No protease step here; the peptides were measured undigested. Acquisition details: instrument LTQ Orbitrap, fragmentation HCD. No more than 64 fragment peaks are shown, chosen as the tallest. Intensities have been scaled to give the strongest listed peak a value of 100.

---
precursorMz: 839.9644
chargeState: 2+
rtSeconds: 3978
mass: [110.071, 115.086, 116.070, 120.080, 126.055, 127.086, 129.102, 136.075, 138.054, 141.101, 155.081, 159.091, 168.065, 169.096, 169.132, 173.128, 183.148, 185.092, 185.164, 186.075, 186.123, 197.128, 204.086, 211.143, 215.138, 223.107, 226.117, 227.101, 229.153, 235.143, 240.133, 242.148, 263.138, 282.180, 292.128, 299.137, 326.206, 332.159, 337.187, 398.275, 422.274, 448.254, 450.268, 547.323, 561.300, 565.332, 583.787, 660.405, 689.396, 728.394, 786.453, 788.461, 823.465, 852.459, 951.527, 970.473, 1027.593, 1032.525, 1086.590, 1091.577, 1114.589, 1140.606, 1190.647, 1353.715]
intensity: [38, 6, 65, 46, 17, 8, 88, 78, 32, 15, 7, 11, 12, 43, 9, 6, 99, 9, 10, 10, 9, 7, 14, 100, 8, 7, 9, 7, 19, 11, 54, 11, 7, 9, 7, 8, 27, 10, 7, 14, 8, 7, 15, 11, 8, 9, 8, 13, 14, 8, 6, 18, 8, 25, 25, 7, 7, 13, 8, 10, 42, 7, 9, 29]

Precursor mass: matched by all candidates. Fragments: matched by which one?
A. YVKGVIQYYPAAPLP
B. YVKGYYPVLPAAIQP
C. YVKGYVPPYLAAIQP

Answer: A
Ion matches (b and y): 13 for A, 3 for B and 3 for C.

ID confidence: near certain
What each peak is:
ion	m/z
y1	116.070
imm. Y	136.075
y2-H2O	211.143
y2	229.153
a2	235.143
int(PAA)	240.133
b2	263.138
int(APL)	282.180
y3	326.206
int(YPA)	332.159
int(PAAP)	337.187
int(KGVI)	398.275
b4	448.254
int(PAAPL)	450.268
b5	547.323
y6	565.332
b6	660.405
y7	728.394
b7	788.461
b8	951.527
a9	1086.590
b9	1114.589
b12	1353.715